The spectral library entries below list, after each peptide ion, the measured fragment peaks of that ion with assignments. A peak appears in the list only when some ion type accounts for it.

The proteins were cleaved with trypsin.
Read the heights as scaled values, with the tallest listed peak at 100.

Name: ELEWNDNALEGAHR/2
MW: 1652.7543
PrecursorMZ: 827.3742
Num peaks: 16
175.125 55 y1
215.145 55 a2
230.077 33 internal ND
243.137 33 b2
372.176 47 b3
383.208 25 y3
440.231 100 y4
540.235 22 b4-H2O
552.257 22 y5-NH3
682.366 66 y6
769.311 36 b6-H2O
850.386 22 y8-NH3
867.426 55 y8
982.460 66 y9
1096.491 89 y10
1282.591 44 y11
P(correct): 0.99

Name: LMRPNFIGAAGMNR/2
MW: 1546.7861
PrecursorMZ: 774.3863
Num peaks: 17
175.122 57 y1
217.141 33 a2
272.137 53 y2-NH3
359.172 89 internal PNF
373.245 30 a3
401.239 52 b3
612.326 32 b5
619.296 30 y6
659.308 37 y7-NH3
676.319 64 y7
759.398 27 b6
789.388 40 y8
936.485 27 y9
1050.476 37 y10
1128.585 48 b11
1129.570 28 b11 13C
1147.566 100 y11
P(correct): 0.99